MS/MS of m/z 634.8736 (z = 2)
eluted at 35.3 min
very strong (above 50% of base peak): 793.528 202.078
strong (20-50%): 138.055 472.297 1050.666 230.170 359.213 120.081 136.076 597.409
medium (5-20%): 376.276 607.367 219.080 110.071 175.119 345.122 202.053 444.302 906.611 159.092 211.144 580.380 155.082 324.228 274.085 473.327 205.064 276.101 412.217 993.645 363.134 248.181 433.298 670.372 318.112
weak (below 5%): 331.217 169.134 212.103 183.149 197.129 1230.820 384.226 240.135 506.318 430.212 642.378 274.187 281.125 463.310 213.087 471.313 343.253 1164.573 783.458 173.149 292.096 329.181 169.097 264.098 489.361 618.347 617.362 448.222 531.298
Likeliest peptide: AM(ox)GSLPVPLIVR
Estimated confidence: 99%
Mods: oxidation on M2
Chemical formula: C57H101N15O15S
Precursor mass error: +0.3 ppm
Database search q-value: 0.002
Observed mass: 1267.733 Da
Residues the ladder does not order: A1-M2, P6-V7, P8-I10
Fragment matches: y7 at 793.528; y10 at 1050.666; y5 at 597.409; b2 at 219.080; y1 at 175.119; b4-H2O at 345.122; y8 at 906.611; y5-NH3 at 580.380; b2-CH4SO at 155.082; int. PLI at 324.228; int. M(ox)GS-H2O at 274.085; b3 at 276.101; b5-CH4SO at 412.217; y9 at 993.645; b4 at 363.134; b3-CH4SO at 212.103; y2 at 274.187; int. M(ox)GS at 292.096

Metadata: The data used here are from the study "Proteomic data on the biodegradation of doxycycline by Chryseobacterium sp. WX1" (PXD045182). The sample analysed here came from Chryseobacterium sp. P567. A doxycycline-degrading bacterium, Chryseobacterium sp. WX1, was studied to understand the molecular basis of doxycycline degradation. Cells were grown in triplicate in degradation medium with or without doxycycline (50 mg/L) for 24 h, and proteomes were compared by TMT-labelled quantitative proteomics, with the pooled TMT sample fractionated into 14 runs. Conditions of this sample: strain: WX1; material: cells; time: 24 h; medium: doxycycline degradation medium. Proteins were proteolysed with trypsin. MS instrument: Orbitrap Exploris 480 | fragmentation: HCD.